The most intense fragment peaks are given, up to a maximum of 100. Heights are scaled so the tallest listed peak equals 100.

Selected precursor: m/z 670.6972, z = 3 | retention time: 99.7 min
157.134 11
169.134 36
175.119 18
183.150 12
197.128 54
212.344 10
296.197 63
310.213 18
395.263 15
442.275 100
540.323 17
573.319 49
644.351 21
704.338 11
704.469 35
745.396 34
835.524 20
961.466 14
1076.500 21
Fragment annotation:
175.12,y1 +R
442.28,y4 +PIG
573.32,y5 +M
644.35,y6 +A
745.40,y7 +T
961.47,y9 +TD
1076.50,y10 +D
197.13,b2 +VP
296.20,b3 +V
395.26,b4 +V
704.47,b7 +PVI
169.13,a2
310.21,int PVI
540.32,int PVIMV
Peptide: VPVVPVIMVDTDTAMPIGR
Est. probability: 0.99
PTMs: none | Elemental formula: C89H152N22O26S2 | Monoisotopic mass: 2009.0690 Da | Precursor mass error: +0.4 ppm | Order taken from the database: V1-P2, P5-I7, M8-V9, T11-D12, P16-G18

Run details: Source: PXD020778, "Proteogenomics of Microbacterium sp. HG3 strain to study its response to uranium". This sample is of Microbacterium sp. origin. Sample details: strain: HG3. Enzyme: trypsin. The instrument used was Q Exactive HF.